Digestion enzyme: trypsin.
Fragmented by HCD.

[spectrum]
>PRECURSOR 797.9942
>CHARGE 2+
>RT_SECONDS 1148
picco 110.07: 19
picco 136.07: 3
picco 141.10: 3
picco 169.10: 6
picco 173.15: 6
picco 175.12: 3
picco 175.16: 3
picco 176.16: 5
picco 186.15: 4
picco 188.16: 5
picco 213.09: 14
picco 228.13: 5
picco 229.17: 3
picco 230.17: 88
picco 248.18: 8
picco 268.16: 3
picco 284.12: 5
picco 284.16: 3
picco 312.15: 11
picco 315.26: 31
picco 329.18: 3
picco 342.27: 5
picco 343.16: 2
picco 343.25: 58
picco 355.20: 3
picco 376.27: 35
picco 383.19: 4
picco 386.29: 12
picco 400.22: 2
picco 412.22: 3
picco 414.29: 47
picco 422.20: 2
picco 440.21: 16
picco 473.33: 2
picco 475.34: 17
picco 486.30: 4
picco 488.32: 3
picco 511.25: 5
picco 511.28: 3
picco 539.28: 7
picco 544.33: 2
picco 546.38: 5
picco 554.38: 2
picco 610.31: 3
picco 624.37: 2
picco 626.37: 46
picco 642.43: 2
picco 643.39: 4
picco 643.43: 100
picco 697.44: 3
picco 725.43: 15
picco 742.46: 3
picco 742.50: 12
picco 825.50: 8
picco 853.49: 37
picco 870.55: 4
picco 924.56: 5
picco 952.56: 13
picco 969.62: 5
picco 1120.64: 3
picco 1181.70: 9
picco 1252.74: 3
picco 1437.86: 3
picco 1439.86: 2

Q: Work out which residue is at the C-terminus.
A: Lysine (K).

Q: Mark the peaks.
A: y1 = 376.27, y2 = 475.34, y3 = 546.38, y4 = 643.43, y5 = 742.50, y6 = 870.55, y7 = 969.62, y9 = 1181.70, y10 = 1252.74, b1 = 343.25, b2 = 414.29, b4 = 626.37, b5 = 725.43, b6 = 853.49, b7 = 952.56, b9 = 1120.64, a1 = 315.26, a2 = 386.29, a5 = 697.44, a6 = 825.50, a7 = 924.56, int(AP-CO) = 141.10, int(AP) = 169.10, int(PD) = 213.09, int(VQ) = 228.13, int(VPA) = 268.16, int(APD) = 284.12, int(PDV) = 312.15, int(DVQ) = 343.16, int(APDV) = 383.19, int(PDVQ) = 440.21, int(PDVQV) = 539.28, intact tag = 230.17

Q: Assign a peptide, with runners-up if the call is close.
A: [TMT6plex]-LAPDVQVPAVK[TMT6plex]
Estimated probability: 0.99

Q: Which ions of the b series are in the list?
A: b1, b2, b4, b5, b6, b7 and b9.

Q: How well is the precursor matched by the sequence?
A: Theoretical m/z 798.0003; mass error -7.6 ppm.